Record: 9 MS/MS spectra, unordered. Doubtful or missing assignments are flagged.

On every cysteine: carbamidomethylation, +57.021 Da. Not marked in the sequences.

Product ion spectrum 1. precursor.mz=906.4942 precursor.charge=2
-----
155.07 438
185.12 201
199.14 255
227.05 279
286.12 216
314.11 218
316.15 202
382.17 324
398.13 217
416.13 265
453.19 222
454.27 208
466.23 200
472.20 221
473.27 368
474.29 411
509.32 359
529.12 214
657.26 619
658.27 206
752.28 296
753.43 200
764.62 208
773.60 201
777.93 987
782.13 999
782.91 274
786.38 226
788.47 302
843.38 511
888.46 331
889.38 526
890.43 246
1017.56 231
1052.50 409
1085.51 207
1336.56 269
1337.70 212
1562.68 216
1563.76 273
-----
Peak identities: no ion series assigned
What it could be: unknown

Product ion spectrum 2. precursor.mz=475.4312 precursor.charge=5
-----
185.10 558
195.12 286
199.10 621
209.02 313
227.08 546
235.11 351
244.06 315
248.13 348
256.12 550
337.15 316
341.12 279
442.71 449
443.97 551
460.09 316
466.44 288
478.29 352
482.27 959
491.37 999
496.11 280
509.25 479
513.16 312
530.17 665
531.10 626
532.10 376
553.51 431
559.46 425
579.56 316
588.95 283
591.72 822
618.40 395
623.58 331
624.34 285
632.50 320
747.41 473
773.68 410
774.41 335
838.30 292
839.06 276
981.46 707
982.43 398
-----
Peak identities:
m/z 491.37: y8^2+
m/z 482.27: y4
m/z 591.72: y15^3+
m/z 981.46: y8
m/z 530.17: b5
m/z 185.10: y1
m/z 256.12: y2
m/z 747.41: y6
m/z 559.46: y14^3+ or y9^2+
m/z 982.43: y8 13C
m/z 618.40: y5
m/z 478.29: y12^3+
m/z 774.41: y13^2+
m/z 244.06: b2
m/z 838.30: y14^2+
m/z 341.12: b3-18
What it could be:
- NEDNGAPENSVEK[Label:13C(6)15N(2)]PHEK[Label:13C(6)15N(2)]PEAR[Label:13C(6)15N(4)] (prob. 99%)
Calculated mass: 2372.1203 Da

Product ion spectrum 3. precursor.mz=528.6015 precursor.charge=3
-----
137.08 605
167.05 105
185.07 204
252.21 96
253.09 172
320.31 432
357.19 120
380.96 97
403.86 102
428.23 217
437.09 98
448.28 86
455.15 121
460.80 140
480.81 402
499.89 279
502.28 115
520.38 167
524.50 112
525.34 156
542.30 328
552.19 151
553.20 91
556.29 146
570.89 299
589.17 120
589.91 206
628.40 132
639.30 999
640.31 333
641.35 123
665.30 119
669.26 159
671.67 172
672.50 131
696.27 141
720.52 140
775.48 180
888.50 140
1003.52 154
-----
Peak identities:
m/z 639.30: y6
m/z 320.31: y6^2+
m/z 480.81: y13^3+
m/z 640.31: y6 13C
m/z 542.30: y5
m/z 570.89: y10^2+
m/z 499.89: y14^3+
m/z 428.23: y4
m/z 185.07: y1
m/z 775.48: y7
m/z 671.67: y12^2+
m/z 525.34: y5-17
m/z 1003.52: y9
m/z 696.27: b7
m/z 888.50: y8
m/z 720.52: y13^2+
m/z 628.40: y11^2+
m/z 357.19: y3
m/z 502.28: y9^2+
m/z 167.05: y1-18
m/z 448.28: y12^3+
What it could be:
- SGPSDHDLK[Label:13C(6)15N(2)]PNAATR[Label:13C(6)15N(4)] (prob. 99%)
Calculated mass: 1582.7819 Da

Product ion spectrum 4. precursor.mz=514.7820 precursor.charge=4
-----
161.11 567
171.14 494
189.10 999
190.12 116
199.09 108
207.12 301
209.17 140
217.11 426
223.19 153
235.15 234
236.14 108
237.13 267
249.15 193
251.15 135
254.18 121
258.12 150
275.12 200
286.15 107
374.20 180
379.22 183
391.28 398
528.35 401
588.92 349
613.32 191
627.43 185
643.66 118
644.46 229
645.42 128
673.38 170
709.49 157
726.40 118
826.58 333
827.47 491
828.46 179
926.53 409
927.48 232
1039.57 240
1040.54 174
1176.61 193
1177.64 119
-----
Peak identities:
m/z 189.10: b2
m/z 161.11: a2
m/z 171.14: b2-18
m/z 827.47: y7
m/z 926.53: y8
m/z 528.35: y4
m/z 391.28: y3
m/z 588.92: y10^2+
m/z 826.58: y14^2+
m/z 237.13: y2-17
m/z 1039.57: y9
m/z 927.48: y8 13C
m/z 1176.61: y10
m/z 627.43: y5
m/z 374.20: y3-17
m/z 828.46: y7 13C
m/z 1040.54: y9 13C
m/z 709.49: y12^2+
m/z 258.12: b3-18
m/z 254.18: y2
m/z 1177.64: y10 13C
What it could be:
- STSESFIQHIVSLVHHVK[Label:13C(6)15N(2)] (prob. 99%)
Calculated mass: 2055.0993 Da

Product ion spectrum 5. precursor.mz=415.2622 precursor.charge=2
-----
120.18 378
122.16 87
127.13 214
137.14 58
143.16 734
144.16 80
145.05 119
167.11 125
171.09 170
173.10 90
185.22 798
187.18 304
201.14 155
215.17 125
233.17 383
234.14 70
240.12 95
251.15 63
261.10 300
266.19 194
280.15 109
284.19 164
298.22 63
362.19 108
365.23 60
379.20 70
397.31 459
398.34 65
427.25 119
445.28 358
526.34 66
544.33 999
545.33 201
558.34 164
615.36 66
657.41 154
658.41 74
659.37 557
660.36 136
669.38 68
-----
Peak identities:
m/z 185.22: y1
m/z 143.16: a2
m/z 659.37: y5
m/z 120.18: Imm-F
m/z 445.28: y3
m/z 171.09: b2
m/z 558.34: y4
m/z 660.36: y5 13C
m/z 167.11: y1-18
m/z 427.25: y3-18
m/z 280.15: y2-18
m/z 298.22: y2
What it could be:
- AVTIFIR[Label:13C(6)15N(4)] (prob. 99%)
Calculated mass: 828.5097 Da

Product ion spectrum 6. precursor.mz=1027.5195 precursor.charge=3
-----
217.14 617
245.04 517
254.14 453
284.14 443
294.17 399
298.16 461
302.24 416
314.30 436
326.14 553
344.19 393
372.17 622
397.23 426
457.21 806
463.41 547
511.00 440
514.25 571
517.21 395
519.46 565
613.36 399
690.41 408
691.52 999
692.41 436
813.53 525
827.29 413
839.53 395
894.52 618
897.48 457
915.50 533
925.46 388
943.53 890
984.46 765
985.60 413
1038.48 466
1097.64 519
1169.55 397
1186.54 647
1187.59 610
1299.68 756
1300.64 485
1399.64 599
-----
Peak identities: no ion series assigned
What it could be: unidentified

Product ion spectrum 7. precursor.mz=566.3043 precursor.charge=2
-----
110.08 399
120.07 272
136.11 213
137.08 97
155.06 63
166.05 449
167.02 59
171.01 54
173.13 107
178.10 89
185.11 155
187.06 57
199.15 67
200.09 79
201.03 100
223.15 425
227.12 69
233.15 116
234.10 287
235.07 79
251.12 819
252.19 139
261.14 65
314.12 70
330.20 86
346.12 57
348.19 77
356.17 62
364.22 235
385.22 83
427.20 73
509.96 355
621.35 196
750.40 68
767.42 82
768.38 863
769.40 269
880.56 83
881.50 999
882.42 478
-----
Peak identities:
m/z 881.50: y7
m/z 768.38: y6
m/z 251.12: b2
m/z 882.42: y7 13C
m/z 223.15: a2
m/z 110.08: Imm-H
m/z 509.96: y8^2+
m/z 234.10: b2-17
m/z 120.07: Imm-F
m/z 769.40: y6 13C
m/z 364.22: b3
m/z 621.35: y5
m/z 185.11: y1
m/z 233.15: b2-18
m/z 385.22: y3-18
m/z 314.12: y2-18
m/z 750.40: y6-18
m/z 346.12: b3-18
What it could be:
- IHLFSMAFR[Label:13C(6)15N(4)] (prob. 99%)
Calculated mass: 1130.5934 Da

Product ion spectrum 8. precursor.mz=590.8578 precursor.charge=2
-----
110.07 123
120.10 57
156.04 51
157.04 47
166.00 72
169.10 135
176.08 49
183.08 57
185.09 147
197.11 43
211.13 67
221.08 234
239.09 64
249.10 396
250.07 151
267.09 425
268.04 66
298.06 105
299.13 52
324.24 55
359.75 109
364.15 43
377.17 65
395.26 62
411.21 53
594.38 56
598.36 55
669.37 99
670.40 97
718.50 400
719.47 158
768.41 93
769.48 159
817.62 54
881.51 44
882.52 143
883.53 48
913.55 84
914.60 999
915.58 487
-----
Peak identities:
m/z 914.60: y8
m/z 915.58: y8 13C
m/z 267.09: b2
m/z 718.50: y6
m/z 249.10: b2-18
m/z 719.47: y6 13C
m/z 185.09: y1
m/z 110.07: Imm-H
m/z 359.75: y6^2+
m/z 298.06: y2
m/z 768.41: b7-18
m/z 377.17: y3-18
m/z 239.09: a2
m/z 395.26: y3
m/z 817.62: y7
m/z 883.53: b8
m/z 364.15: b3
What it could be:
- EHPVPLLPIR[Label:13C(6)15N(4)] (prob. 99%)
Calculated mass: 1179.7003 Da

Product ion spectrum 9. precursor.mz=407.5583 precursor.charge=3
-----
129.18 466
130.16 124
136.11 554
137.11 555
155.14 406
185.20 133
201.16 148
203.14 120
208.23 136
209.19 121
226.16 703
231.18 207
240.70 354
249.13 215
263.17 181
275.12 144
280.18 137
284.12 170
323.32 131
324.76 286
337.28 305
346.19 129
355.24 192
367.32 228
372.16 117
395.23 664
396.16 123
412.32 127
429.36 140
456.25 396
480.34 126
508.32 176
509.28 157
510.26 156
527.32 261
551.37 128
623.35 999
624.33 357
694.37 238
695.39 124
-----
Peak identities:
m/z 623.35: b5
m/z 226.16: y2
m/z 395.23: b3
m/z 137.11: y1-18
m/z 155.14: y1
m/z 456.25: y4
m/z 624.33: b5 13C
m/z 527.32: y5
m/z 694.37: b6
m/z 367.32: a3
m/z 355.24: y3
m/z 263.17: b2-17
m/z 508.32: b4
m/z 280.18: b2
m/z 480.34: a4
m/z 695.39: b6 13C
m/z 396.16: b3 13C
What it could be:
- IR[Label:13C(6)15N(4)]DIDAATEAK[Label:13C(6)15N(2)] (prob. 99%)
Calculated mass: 1219.6527 Da

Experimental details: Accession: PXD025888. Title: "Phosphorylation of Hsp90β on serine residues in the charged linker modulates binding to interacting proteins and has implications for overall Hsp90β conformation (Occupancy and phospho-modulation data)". Organism: Homo sapiens. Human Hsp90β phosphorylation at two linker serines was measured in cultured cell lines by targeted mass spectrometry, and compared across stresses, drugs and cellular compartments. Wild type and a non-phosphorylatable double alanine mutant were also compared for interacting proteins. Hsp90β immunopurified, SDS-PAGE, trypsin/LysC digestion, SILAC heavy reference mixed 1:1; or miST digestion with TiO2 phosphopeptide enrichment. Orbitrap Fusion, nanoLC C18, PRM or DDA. Measured on Orbitrap Fusion. Fragment masses are of low resolution, good to about 0.5 m/z.